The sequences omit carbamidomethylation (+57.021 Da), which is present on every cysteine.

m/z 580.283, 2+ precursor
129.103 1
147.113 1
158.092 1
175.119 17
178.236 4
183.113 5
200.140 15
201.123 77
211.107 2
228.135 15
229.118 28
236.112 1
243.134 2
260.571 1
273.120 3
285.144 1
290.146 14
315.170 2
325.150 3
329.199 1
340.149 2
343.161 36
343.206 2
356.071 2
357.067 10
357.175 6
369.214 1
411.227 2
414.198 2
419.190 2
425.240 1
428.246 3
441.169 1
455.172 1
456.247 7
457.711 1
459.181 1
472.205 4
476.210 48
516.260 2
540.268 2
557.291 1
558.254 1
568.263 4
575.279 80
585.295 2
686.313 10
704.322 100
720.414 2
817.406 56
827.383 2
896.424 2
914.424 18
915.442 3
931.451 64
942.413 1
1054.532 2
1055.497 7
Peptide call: DLNLEVGEDR
Chance of being right: 0.99
Elemental formula: C47H78N14O20
Intensity explained: 90%
Backbone bonds with an ion: 8 of 9
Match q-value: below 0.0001
Protein match: PIH1 domain-containing protein 1 (LOC113497228, A0A7E5VVW0)
Protein positions: 249-258
Organism: Trichoplusia ni
Residues the ladder does not order: D1-L2
Peak labels:
ion	m/z
y1	175.119
y2	290.146
y3	419.190
y4	476.210
y5	575.279
y6	704.322
y7	817.406
y8	931.451
b2	229.118
b3	343.161
b4	456.247
y1-NH3	158.092
y2-NH3	273.120
y4-NH3	459.181
y5-NH3	558.254
y6-H2O	686.313
y8-NH3	914.424
y8-NH3 2+	457.711
b2-H2O	211.107
b3-H2O	325.150
b5-NH3	568.263
a2	201.123
a3	315.170
internal LN-CO	200.140
internal LN	228.135
internal LE	243.134
internal NLE	357.175

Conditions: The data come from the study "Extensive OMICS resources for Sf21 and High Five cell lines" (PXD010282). Organisms in this study: Spodoptera frugiperda and Trichoplusia ni. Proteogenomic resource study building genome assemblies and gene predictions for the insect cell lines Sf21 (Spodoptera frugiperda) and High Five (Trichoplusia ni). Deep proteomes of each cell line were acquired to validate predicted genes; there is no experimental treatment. Sample conditions: strain: High Five; material: cells; extract: tryptic peptides, high pH reversed-phase prefractionated; method: MaxQuant Andromeda peak list, HCD FTMS. Protease used: trypsin. These are deconvoluted peaks, so an ion of higher charge, the precursor included, can appear at its 1+ m/z.